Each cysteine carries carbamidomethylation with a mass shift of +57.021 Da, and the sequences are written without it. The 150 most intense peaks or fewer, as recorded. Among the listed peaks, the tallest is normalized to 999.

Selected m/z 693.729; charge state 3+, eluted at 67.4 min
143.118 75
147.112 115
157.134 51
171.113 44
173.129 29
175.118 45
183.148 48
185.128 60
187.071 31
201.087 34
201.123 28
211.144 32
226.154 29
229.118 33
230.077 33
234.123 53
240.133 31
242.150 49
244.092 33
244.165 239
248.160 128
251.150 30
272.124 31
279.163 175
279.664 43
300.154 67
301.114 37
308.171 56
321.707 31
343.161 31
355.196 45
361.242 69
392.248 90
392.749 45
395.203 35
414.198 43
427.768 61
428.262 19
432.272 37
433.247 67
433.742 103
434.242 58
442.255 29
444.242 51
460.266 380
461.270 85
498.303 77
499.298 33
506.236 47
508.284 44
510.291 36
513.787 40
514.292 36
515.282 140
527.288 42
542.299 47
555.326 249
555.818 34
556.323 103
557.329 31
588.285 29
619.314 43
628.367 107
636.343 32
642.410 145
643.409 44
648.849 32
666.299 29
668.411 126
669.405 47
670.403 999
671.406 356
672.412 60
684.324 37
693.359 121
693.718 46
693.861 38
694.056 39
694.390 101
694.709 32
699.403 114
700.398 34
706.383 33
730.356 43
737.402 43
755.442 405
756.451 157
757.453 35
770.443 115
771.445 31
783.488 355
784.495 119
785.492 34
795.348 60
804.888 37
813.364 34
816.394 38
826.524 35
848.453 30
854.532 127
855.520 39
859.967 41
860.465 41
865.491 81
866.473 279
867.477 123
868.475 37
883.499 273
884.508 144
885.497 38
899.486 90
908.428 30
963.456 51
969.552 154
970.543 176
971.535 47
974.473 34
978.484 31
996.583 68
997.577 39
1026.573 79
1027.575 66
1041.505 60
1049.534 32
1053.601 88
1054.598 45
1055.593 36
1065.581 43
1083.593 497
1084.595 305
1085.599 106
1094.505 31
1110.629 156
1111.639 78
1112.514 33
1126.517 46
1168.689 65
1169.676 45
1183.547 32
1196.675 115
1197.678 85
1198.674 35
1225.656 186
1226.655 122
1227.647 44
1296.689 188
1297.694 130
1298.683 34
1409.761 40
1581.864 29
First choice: RFGVPIIADGGIQSIGHITK
Estimated confidence: almost certain
Modifications: none
Chemical formula: C94H155N27O26
Theoretical neutral mass: 2078.1637 Da
Cleavages seen: 16 of 19
Protein: Inosine-5'-monophosphate dehydrogenase (A0A7M7T9R4)
Location: 362-381
Taxon: Nasonia vitripennis
Observed mass: 2078.165 Da
Interpreted peaks:
670.403	b6+
1083.593	b11+
755.442	y7+
460.266	b4+
671.406	b6+ M+1
783.488	b7+
1084.595	b11+ M+1
866.473	y8-NH3+
883.499	y8+
555.326	y5+
1296.689	y13+
1225.656	y12+
279.163	b5++
756.451	y7+ M+1
1110.629	y11+
969.552	b9+
642.410	a6+
884.508	y8+ M+1
1297.694	y13+ M+1
248.160	y2+
854.532	b8+
668.411	y6+
867.477	y8-NH3+ M+1
1226.655	y12+ M+1
784.495	b7+ M+1
1196.675	b12+
147.112	y1+
1085.599	b11+ M+2
433.742	y8-NH3++
392.248	b7++
1053.601	y10+
461.270	b4+ M+1
1197.678	b12+ M+1
865.491	y8-H2O+
1026.573	b10+
1111.639	y11+ M+1
498.303	y4+
143.118	internal-GI-CO
361.242	y3+
996.583	y9+
433.247	y8-H2O++
300.154	internal-IAD
1027.575	b10+ M+1
1168.689	a12+
427.768	b8++
672.412	b6+ M+2
185.128	internal-IA
434.242	y8-NH3++ M+1
308.171	internal-IGH
157.134	internal-IA-CO
242.150	internal-IQ
183.148	internal-PI-CO
542.299	b11++
392.749	b7++ M+1
1054.598	y10+ M+1
171.113	internal-GI
643.409	a6+ M+1
279.664	b5++ M+1
1065.581	b11-H2O+
859.967	b17++
860.465	b17++ M+1
1409.761	y14+
513.787	b10++
997.577	y9+ M+1
301.114	internal-ADGG
868.475	y8-NH3+ M+2
432.272	a4+
510.291	internal-PIIAD
514.292	b10++ M+1
1055.593	a11+
395.203	internal-SIGH
1198.674	b12+ M+2
757.453	y7+ M+2
826.524	a8+
555.818	y11++
785.492	b7+ M+2
230.077	internal-DGG
706.383	b14++
244.092	internal-ADG
211.144	internal-PI
648.849	y13++
343.161	internal-DGGI
187.071	internal-AD
251.150	internal-HI
173.129	internal-SI-CO
1581.864	b16+
442.255	y8++
201.123	internal-SI
Likely interfering peptide: EKEPAEELDAAEAALAAEPK, charge 3, m/z 694.68; its peaks: y2+ 244.165, y4+ 444.242, y5+ 515.282, y6+ 628.367, b6+ 684.324, y7+ 699.403, y8+ 770.443, b7+ 813.364, y9+ 899.486, b10+ 1112.514, b11+ 1183.547

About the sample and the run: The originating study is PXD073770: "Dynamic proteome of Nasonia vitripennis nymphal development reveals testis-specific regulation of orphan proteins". The sample was prepared from Nasonia vitripennis. The proteins were cleaved with trypsin. Mass spectrometer used: Q Exactive HF.